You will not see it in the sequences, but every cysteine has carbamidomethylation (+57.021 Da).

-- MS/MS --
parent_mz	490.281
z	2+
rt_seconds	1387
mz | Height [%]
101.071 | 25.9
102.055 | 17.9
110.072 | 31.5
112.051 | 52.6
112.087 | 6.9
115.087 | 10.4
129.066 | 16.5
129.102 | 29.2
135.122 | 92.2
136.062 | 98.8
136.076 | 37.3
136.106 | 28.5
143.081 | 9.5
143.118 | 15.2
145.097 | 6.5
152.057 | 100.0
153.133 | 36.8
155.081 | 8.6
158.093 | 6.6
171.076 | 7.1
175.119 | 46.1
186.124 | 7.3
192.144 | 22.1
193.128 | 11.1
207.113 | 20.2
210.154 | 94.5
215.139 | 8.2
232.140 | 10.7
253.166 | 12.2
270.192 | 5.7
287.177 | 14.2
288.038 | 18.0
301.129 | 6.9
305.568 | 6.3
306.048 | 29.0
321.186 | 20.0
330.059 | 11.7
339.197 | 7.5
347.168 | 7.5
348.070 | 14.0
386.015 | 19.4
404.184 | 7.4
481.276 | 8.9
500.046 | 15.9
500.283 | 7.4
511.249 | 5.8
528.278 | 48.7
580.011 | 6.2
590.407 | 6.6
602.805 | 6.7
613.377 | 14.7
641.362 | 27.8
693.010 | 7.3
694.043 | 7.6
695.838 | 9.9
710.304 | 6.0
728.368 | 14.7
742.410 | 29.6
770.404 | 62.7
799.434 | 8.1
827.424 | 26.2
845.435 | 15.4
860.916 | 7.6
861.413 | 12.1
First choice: LLDWIEGK[Label:13C(6)]
Posterior probability: 90%
PTMs: a heavy SILAC label on K8
Backbone bonds with an ion: 4 of 7
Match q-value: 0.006
Source protein: Cyclin-G-associated kinase (Gak, Q99KY4)
Measured neutral mass: 978.547 Da
Residues whose order the peaks leave open: L1-W4
Marked peaks: 210.154 = y2; 135.122 = y1-H2O; 770.404 = b6; 528.278 = b4; 153.133 = y1; 742.410 = a6; 136.106 = y1-NH3; 641.362 = b5; 827.424 = b7; 192.144 = y2-H2O; 321.186 = y3-H2O; 102.055 = Imm-E; 193.128 = y2-NH3; 481.276 = precursor-H2O 2+; 799.434 = a7; 339.197 = y3; 500.283 = a4

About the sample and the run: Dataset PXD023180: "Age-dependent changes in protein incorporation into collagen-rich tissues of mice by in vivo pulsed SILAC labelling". Sample: Mus musculus. Sample details: treatment: pulsed SILAC heavy lysine diet. Digested with trypsin. Fragmentation: HCD.